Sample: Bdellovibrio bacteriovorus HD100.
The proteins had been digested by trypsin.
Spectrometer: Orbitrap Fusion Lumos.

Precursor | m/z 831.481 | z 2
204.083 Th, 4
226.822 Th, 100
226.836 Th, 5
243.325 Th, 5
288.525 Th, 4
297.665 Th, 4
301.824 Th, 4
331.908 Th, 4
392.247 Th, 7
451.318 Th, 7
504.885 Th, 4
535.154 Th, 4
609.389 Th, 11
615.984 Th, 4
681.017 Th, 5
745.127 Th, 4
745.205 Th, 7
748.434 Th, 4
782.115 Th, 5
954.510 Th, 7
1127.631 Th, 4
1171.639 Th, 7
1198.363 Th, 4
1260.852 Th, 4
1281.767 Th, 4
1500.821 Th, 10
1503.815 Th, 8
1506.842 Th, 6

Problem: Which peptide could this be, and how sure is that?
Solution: [TMTpro]-SVTSSTSVSAK[TMTpro] (confident)

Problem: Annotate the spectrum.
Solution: 392.247 (b1) | 451.318 (y1) | 609.389 (y3) | 954.510 (b7) | 1171.639 (y9)

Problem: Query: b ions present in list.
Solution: b1 and b7.

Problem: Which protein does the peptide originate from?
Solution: Lipoprotein (Bd2382, Q6MKK6), residues 884 to 894.